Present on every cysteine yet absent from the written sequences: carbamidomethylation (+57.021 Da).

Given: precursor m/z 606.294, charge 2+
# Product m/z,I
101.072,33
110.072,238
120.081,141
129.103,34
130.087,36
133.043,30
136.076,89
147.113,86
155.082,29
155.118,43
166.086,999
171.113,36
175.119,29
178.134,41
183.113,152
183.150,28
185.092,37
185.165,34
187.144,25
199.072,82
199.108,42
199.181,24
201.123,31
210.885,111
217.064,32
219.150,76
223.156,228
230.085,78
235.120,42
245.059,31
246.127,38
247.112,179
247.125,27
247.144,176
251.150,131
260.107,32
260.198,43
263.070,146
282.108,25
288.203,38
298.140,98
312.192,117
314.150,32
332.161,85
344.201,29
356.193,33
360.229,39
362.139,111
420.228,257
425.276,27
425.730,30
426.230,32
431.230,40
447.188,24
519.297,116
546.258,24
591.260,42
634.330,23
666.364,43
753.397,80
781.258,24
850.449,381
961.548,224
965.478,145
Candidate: VM(+15.99)DPSFVCLK [0.99]
Monoisotopic mass: 1210.5726 Da | Matched intensity: 38% | Bonds covered: 8 of 9 | Protein: Prosaposin (PSAP, P07602) | Location: 469-478 | Neutral mass: 1210.573 Da | Termini: one end was not made by the enzyme
Explained peaks: 120.081 (immonium F) | 129.103 (y1-H2O) | 130.087 (y1-NH3) | 133.043 (immonium C(cam)) | 147.113 (y1) | 183.113 (b2-CH4SO) | 247.112 (b2) | 260.198 (y2) | 298.140 (b3-CH4SO) | 314.150 (internal-PSF-H2O) | 332.161 (internal-PSF) | 362.139 (b3) | 420.228 (y3) | 425.730 (y7²⁺) | 426.230 (y7²⁺+i) | 431.230 (internal-PSFV) | 447.188 (internal-DPSF) | 519.297 (y4) | 591.260 (internal-PSFVC) | 666.364 (y5) | 753.397 (y6) | 850.449 (y7) | 965.478 (y8)

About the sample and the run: The material is from Homo sapiens. Conditions of this sample: material: brain microvessels; extract: tryptic peptides (FASP). Protease: trypsin. For these measurements the instrument was Q Exactive HF and fragmentation was done by HCD.